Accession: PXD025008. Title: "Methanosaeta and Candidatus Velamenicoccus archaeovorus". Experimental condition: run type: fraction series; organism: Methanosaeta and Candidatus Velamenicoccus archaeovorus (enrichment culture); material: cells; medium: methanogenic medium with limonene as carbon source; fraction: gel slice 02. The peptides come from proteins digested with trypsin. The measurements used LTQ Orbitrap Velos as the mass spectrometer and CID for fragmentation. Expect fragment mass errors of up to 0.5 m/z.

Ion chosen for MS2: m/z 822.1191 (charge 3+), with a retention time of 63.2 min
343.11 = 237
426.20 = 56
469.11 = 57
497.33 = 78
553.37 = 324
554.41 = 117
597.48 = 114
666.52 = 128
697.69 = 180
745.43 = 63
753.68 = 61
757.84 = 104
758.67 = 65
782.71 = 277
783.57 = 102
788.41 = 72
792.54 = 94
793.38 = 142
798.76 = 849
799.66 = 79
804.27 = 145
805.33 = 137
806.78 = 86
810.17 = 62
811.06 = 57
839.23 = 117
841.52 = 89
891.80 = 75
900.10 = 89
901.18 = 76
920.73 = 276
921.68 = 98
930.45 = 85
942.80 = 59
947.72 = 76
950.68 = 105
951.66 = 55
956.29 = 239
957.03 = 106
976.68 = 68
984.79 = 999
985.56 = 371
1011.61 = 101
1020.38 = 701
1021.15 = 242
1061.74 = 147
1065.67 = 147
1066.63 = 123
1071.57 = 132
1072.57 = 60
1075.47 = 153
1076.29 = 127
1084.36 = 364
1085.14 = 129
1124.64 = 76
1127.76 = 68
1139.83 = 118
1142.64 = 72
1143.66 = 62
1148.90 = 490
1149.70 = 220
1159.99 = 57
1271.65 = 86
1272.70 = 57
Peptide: APEQAGAYLGIAEKDGNLIPIPVK
Probability correct: 99%
Mods: none
Elemental formula: C112H182N28O34
Mass error: -0.8 ppm
Explained intensity: 69%
Bond coverage: 17 of 23
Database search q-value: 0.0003
Order not shown by the fragments: G10-I11, G16-L18, P20-I21, P22-K24
Matched peaks:
343.11 = 237 y3
426.20 = 56 b4
469.11 = 57 n/a
497.33 = 78 b5
553.37 = 324 y5
554.41 = 117 y5+i
597.48 = 114 y11^2
666.52 = 128 y6
697.69 = 180 y13^2
745.43 = 63 n/a
753.68 = 61 n/a
757.84 = 104 b15^2
758.67 = 65 n/a
782.71 = 277 y15^2
783.57 = 102 n/a
788.41 = 72 b8
792.54 = 94 n/a
793.38 = 142 n/a
798.76 = 849 y23^3
799.66 = 79 n/a
804.27 = 145 n/a
805.33 = 137 n/a
806.78 = 86 n/a
810.17 = 62 n/a
811.06 = 57 n/a
839.23 = 117 y16^2
841.52 = 89 n/a
891.80 = 75 n/a
900.10 = 89 b18^2
901.18 = 76 n/a
920.73 = 276 y17^2
921.68 = 98 n/a
930.45 = 85 a10
942.80 = 59 n/a
947.72 = 76 n/a
950.68 = 105 y9
951.66 = 55 y9+i
956.29 = 239 y18^2
957.03 = 106 n/a
976.68 = 68 n/a
984.79 = 999 y19^2
985.56 = 371 n/a
1011.61 = 101 n/a
1020.38 = 701 y20^2
1021.15 = 242 n/a
1061.74 = 147 b21^2
1065.67 = 147 y10
1066.63 = 123 y10+i
1071.57 = 132 b11
1072.57 = 60 b11+i
1075.47 = 153 n/a
1076.29 = 127 n/a
1084.36 = 364 y21^2
1085.14 = 129 n/a
1124.64 = 76 b12-H2O
1127.76 = 68 n/a
1139.83 = 118 y22-H2O^2
1142.64 = 72 b12
1143.66 = 62 b12+i
1148.90 = 490 y22^2
1149.70 = 220 n/a
1159.99 = 57 n/a
1271.65 = 86 b13
1272.70 = 57 b13+i